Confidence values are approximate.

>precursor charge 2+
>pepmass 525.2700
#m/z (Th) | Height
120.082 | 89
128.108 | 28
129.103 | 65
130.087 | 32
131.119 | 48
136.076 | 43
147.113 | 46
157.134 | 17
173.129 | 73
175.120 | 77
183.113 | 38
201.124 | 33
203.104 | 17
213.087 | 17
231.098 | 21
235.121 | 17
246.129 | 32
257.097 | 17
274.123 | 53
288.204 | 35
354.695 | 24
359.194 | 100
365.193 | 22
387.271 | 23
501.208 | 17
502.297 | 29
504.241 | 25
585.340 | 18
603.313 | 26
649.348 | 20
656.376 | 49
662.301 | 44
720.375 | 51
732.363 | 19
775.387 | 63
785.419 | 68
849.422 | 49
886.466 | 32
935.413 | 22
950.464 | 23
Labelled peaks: 175.120 = y1 +R, 288.204 = y2 +L, 387.271 = y3 +V, 502.297 = y4 +D, 720.375 = y6 +AM[Oxidation], 849.422 = y7 +E, 950.464 = y8 +T, 201.124 = b2 +VT, 585.340 = y5-CH4SO, 656.376 = y6-CH4SO, 785.419 = y7-CH4SO, 886.466 = y8-CH4SO, 183.113 = b2-H2O, 173.129 = a2
ID: VTEAM[Oxidation]DVLR
Confidence: 0.99
PTMs: oxidation on M5
Theoretical neutral mass: 1048.5223 Da
Precursor error: +3.0 ppm
Share of listed intensity explained: 39%
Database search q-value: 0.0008
Order not fixed by the main ion series: A4-M5

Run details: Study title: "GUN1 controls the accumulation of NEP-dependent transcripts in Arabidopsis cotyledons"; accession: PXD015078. Species of origin: Arabidopsis thaliana. Experimental condition: strain: Col-0; genotype: wild type; material: seedlings (cotyledons); treatment: none (no lincomycin); time: 6 days after sowing; extract: soluble protein fraction. Protease: trypsin. Instrument for these spectra: Q Exactive.